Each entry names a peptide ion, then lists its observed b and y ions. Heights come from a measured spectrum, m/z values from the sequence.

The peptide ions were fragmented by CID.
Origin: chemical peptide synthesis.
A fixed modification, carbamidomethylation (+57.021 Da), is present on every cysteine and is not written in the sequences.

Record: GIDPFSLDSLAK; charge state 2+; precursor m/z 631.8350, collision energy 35
1) 218.150 (1) (y2)
2) 286.140 (22) (b3)
3) 383.193 (2) (b4)
4) 418.266 (4) (y4)
5) 440.742 (2) (y8 2+)
6) 489.269 (99) (y9 2+)
7) 530.261 (6) (b5)
8) 533.293 (13) (y5)
9) 546.782 (100) (y10 2+)
10) 603.324 (3) (y11 2+)
11) 617.293 (7) (b6)
12) 646.377 (7) (y6)
13) 730.377 (9) (b7)
14) 733.409 (13) (y7)
15) 845.404 (4) (b8)
16) 880.477 (5) (y8)
17) 977.530 (85) (y9)
18) 1045.520 (3) (b10)
19) 1092.557 (45) (y10)
20) 1116.557 (4) (b11)

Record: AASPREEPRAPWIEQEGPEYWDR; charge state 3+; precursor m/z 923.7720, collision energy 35
1) 476.225 (2) (y3)
2) 483.267 (2) (b5)
3) 497.757 (7) (b9 2+)
4) 533.275 (1) (b10 2+)
5) 612.310 (5) (b6)
6) 639.289 (14) (y4)
7) 654.778 (1) (y10 2+)
8) 674.841 (2) (b12 2+)
9) 731.383 (4) (b13 2+)
10) 741.353 (48) (b7)
11) 768.331 (1) (y5)
12) 795.905 (18) (b14 2+)
13) 852.886 (1) (y13 2+)
14) 859.934 (6) (b15 2+)
15) 865.384 (7) (y6)
16) 888.405 (2) (y14 2+)
17) 952.966 (6) (b17 2+)
18) 966.455 (7) (y15 2+)
19) 1001.492 (2) (b18 2+)
20) 1014.982 (100) (y16 2+)
21) 1051.448 (7) (y8)
22) 1066.014 (29) (b19 2+)
23) 1079.503 (4) (y17 2+)
24) 1144.024 (3) (y18 2+)
25) 1147.545 (9) (b20 2+)
26) 1162.596 (6) (b11)
27) 1179.506 (7) (y9)
28) 1240.585 (5) (b21 2+)
29) 1298.099 (54) (b22 2+)
30) 1308.549 (6) (y10)
31) 1421.633 (2) (y11)
32) 1704.765 (2) (y13)
33) 1775.802 (2) (y14)

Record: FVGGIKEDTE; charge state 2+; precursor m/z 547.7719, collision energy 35
1) 247.144 (22) (b2)
2) 249.108 (4) (y2)
3) 304.166 (3) (b3)
4) 361.187 (2) (b4)
5) 396.193 (4) (y7 2+)
6) 423.721 (1) (b8 2+)
7) 424.703 (3) (y8 2+)
8) 474.271 (17) (b5)
9) 493.178 (4) (y4)
10) 602.366 (2) (b6)
11) 621.273 (18) (y5)
12) 731.409 (2) (b7)
13) 734.357 (6) (y6)
14) 791.378 (6) (y7)
15) 846.436 (5) (b8)
16) 848.400 (100) (y8)
17) 947.483 (14) (b9)

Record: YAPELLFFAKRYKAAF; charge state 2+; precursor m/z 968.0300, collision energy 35
1) 436.255 (5) (y4)
2) 461.203 (3) (b4)
3) 574.287 (7) (b5)
4) 590.824 (2) (b10 2+)
5) 599.319 (8) (y5)
6) 624.848 (2) (y10 2+)
7) 668.874 (1) (b11 2+)
8) 681.390 (3) (y11 2+)
9) 687.371 (11) (b6)
10) 737.932 (24) (y12 2+)
11) 750.406 (4) (b12 2+)
12) 755.420 (40) (y6)
13) 802.453 (2) (y13 2+)
14) 814.453 (98) (b13 2+)
15) 834.440 (9) (b7)
16) 849.972 (41) (b14 2+)
17) 850.980 (94) (y14 2+)
18) 883.515 (23) (y7)
19) 885.490 (100) (b15 2+)
20) 886.498 (36) (y15 2+)
21) 954.552 (15) (y8)
22) 981.508 (5) (b8)
23) 1052.545 (8) (b9)
24) 1101.620 (40) (y9)
25) 1180.640 (2) (b10)
26) 1248.689 (54) (y10)
27) 1336.741 (12) (b11)
28) 1361.773 (21) (y11)
29) 1474.857 (6) (y12)
30) 1499.805 (6) (b12)
31) 1603.900 (2) (y13)
32) 1700.952 (3) (y14)

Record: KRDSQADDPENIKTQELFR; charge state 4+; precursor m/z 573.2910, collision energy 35
1) 175.119 (1) (y1)
2) 285.203 (2) (b2)
3) 308.164 (4) (b5 2+)
4) 322.187 (2) (y2)
5) 343.683 (3) (b6 2+)
6) 381.507 (8) (b10 3+)
7) 383.552 (2) (y9 3+)
8) 397.214 (2) (y6 2+)
9) 400.230 (5) (b3)
10) 401.196 (11) (b7 2+)
11) 426.566 (2) (y10 3+)
12) 435.271 (4) (y3)
13) 458.710 (84) (b8 2+)
14) 461.261 (19) (y7 2+)
15) 487.262 (2) (b4)
16) 497.260 (4) (y12 3+)
17) 517.803 (3) (y8 2+)
18) 533.597 (1) (b14 3+)
19) 559.281 (1) (y14 3+)
20) 564.314 (31) (y4)
21) 574.825 (2) (y9 2+)
22) 576.283 (3) (b15 3+)
23) 615.321 (7) (b5)
24) 619.298 (2) (b16 3+)
25) 628.779 (7) (b11 2+)
26) 630.978 (4) (y16 3+)
27) 639.346 (7) (y10 2+)
28) 669.320 (3) (y17 3+)
29) 685.321 (11) (b12 2+)
30) 686.358 (3) (b6)
31) 687.872 (100) (y11 2+)
32) 692.373 (6) (y5)
33) 721.354 (5) (y18 3+)
34) 745.386 (16) (y12 2+)
35) 749.368 (4) (b13 2+)
36) 793.420 (17) (y6)
37) 801.385 (3) (b7)
38) 802.899 (15) (y13 2+)
39) 838.418 (12) (y14 2+)
40) 863.921 (9) (b15 2+)
41) 916.412 (10) (b8)
42) 921.515 (5) (y7)

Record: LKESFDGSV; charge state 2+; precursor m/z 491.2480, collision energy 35
1) 205.118 (22) (y2)
2) 242.186 (55) (b2)
3) 262.140 (10) (y3)
4) 360.682 (7) (b6 2+)
5) 371.229 (22) (b3)
6) 377.167 (75) (y4)
7) 389.193 (7) (b7 2+)
8) 432.709 (25) (b8 2+)
9) 434.706 (2) (y8 2+)
10) 458.261 (28) (b4)
11) 524.235 (38) (y5)
12) 605.329 (100) (b5)
13) 611.267 (17) (y6)
14) 720.356 (37) (b6)
15) 740.310 (83) (y7)
16) 777.378 (28) (b7)
17) 864.410 (48) (b8)
18) 868.405 (17) (y8)

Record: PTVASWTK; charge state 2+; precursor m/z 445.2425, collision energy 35
1) 147.113 (2) (y1)
2) 199.108 (25) (b2)
3) 248.160 (3) (y2)
4) 261.140 (2) (y4 2+)
5) 298.176 (6) (b3)
6) 369.213 (6) (b4)
7) 434.240 (4) (y3)
8) 521.272 (15) (y4)
9) 592.309 (49) (y5)
10) 691.377 (100) (y6)
11) 743.372 (1) (b7)
12) 792.425 (36) (y7)

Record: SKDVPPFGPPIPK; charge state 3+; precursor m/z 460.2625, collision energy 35
1) 147.113 (4) (y1)
2) 215.618 (2) (b4 2+)
3) 216.134 (2) (b2)
4) 244.166 (14) (y2)
5) 264.145 (15) (b5 2+)
6) 276.181 (26) (y5 2+)
7) 304.692 (23) (y6 2+)
8) 312.671 (67) (b6 2+)
9) 357.250 (14) (y3)
10) 386.205 (75) (b7 2+)
11) 414.716 (56) (b8 2+)
12) 426.753 (23) (y8 2+)
13) 430.230 (38) (b4)
14) 454.302 (43) (y4)
15) 475.279 (100) (y9 2+)
16) 524.813 (3) (y10 2+)
17) 527.282 (24) (b5)
18) 551.355 (42) (y5)
19) 568.311 (32) (b11 2+)
20) 582.327 (2) (y11 2+)
21) 608.377 (74) (y6)
22) 616.837 (7) (b12 2+)
23) 624.335 (3) (b6)
24) 646.374 (2) (y12 2+)
25) 755.445 (33) (y7)
26) 771.404 (12) (b7)
27) 828.425 (7) (b8)
28) 852.498 (8) (y8)

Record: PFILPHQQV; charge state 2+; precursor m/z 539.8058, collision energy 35
1) 245.128 (57) (b2)
2) 246.145 (25) (y2)
3) 358.213 (51) (b3)
4) 374.203 (4) (y3)
5) 417.745 (12) (y7 2+)
6) 471.297 (54) (b4)
7) 481.266 (97) (b8 2+)
8) 491.279 (17) (y8 2+)
9) 511.262 (14) (y4)
10) 568.349 (6) (b5)
11) 608.315 (91) (y5)
12) 705.408 (9) (b6)
13) 721.399 (46) (y6)
14) 833.467 (99) (b7)
15) 834.483 (100) (y7)
16) 961.525 (33) (b8)
17) 981.552 (9) (y8)

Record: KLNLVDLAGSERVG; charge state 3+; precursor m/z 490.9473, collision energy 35
1) 175.108 (2) (y2)
2) 274.145 (6) (y5 2+)
3) 284.694 (10) (b5 2+)
4) 302.656 (16) (y6 2+)
5) 331.209 (7) (y3)
6) 338.175 (12) (y7 2+)
7) 342.208 (3) (b6 2+)
8) 356.229 (1) (b3)
9) 394.717 (5) (y8 2+)
10) 398.750 (31) (b7 2+)
11) 434.269 (93) (b8 2+)
12) 452.230 (5) (y9 2+)
13) 460.251 (21) (y4)
14) 462.779 (20) (b9 2+)
15) 469.313 (6) (b4)
16) 501.764 (2) (y10 2+)
17) 506.295 (17) (b10 2+)
18) 547.283 (21) (y5)
19) 568.382 (8) (b5)
20) 570.817 (5) (b11 2+)
21) 604.305 (100) (y6)
22) 648.867 (32) (b12 2+)
23) 675.342 (11) (y7)
24) 683.409 (31) (b6)
25) 698.401 (30) (b13 2+)
26) 796.493 (45) (b7)
27) 867.530 (17) (b8)
28) 903.453 (1) (y9)
29) 924.551 (3) (b9)

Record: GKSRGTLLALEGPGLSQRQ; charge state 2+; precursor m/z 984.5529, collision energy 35
1) 429.257 (4) (b4)
2) 431.236 (2) (y3)
3) 486.278 (1) (b5)
4) 518.268 (3) (y4)
5) 542.791 (2) (y10 2+)
6) 631.352 (1) (y5)
7) 669.380 (1) (b14 2+)
8) 688.374 (2) (y6)
9) 700.410 (4) (b7)
10) 741.917 (1) (y14 2+)
11) 769.438 (4) (b16 2+)
12) 785.426 (13) (y7)
13) 813.494 (6) (b8)
14) 833.468 (3) (b17 2+)
15) 842.448 (100) (y8)
16) 848.479 (8) (y16 2+)
17) 884.531 (10) (b9)
18) 891.995 (12) (y17 2+)
19) 911.518 (67) (b18 2+)
20) 956.042 (4) (y18 2+)
21) 971.490 (3) (y9)
22) 997.615 (8) (b10)
23) 1084.575 (11) (y10)
24) 1126.658 (91) (b11)
25) 1155.612 (16) (y11)
26) 1183.679 (10) (b12)
27) 1268.696 (10) (y12)
28) 1337.754 (4) (b14)
29) 1381.780 (5) (y13)
30) 1450.838 (5) (b15)
31) 1482.828 (3) (y14)
32) 1537.870 (2) (b16)
33) 1539.849 (15) (y15)
34) 1665.928 (2) (b17)

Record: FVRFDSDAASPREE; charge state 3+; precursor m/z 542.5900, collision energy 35
1) 247.144 (1) (b2)
2) 265.632 (10) (y4 2+)
3) 309.148 (18) (y5 2+)
4) 344.667 (10) (y6 2+)
5) 376.690 (1) (b6 2+)
6) 380.185 (3) (y7 2+)
7) 403.245 (2) (b3)
8) 433.204 (3) (y3)
9) 434.203 (12) (b7 2+)
10) 469.722 (42) (b8 2+)
11) 481.215 (2) (y9 2+)
12) 505.241 (46) (b9 2+)
13) 530.257 (100) (y4)
14) 548.757 (9) (b10 2+)
15) 550.314 (2) (b4)
16) 617.289 (57) (y5)
17) 665.341 (4) (b5)
18) 675.333 (2) (b12 2+)
19) 688.326 (23) (y6)
20) 690.313 (5) (y12 2+)
21) 739.847 (4) (y13 2+)
22) 752.373 (5) (b6)
23) 759.363 (2) (y7)
24) 867.400 (14) (b7)
25) 938.437 (13) (b8)
26) 1009.474 (7) (b9)
27) 1096.506 (2) (b10)

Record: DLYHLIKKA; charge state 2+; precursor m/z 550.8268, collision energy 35
1) 218.150 (15) (y2)
2) 229.118 (6) (b2)
3) 321.666 (2) (b5 2+)
4) 346.245 (13) (y3)
5) 355.240 (14) (y6 2+)
6) 378.208 (2) (b6 2+)
7) 392.182 (13) (b3)
8) 436.771 (43) (y7 2+)
9) 442.255 (13) (b7 2+)
10) 459.329 (13) (y4)
11) 493.313 (42) (y8 2+)
12) 506.303 (100) (b8 2+)
13) 529.241 (53) (b4)
14) 572.413 (14) (y5)
15) 642.325 (29) (b5)
16) 709.472 (22) (y6)
17) 755.409 (48) (b6)
18) 872.535 (15) (y7)
19) 883.504 (26) (b7)

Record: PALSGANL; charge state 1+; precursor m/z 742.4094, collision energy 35
1) 246.145 (4) (y2)
2) 282.181 (12) (b3)
3) 317.182 (3) (y3)
4) 369.213 (28) (b4)
5) 426.235 (48) (b5)
6) 461.235 (40) (y5)
7) 497.272 (100) (b6)
8) 574.320 (51) (y6)
9) 611.315 (98) (b7)
10) 645.357 (6) (y7)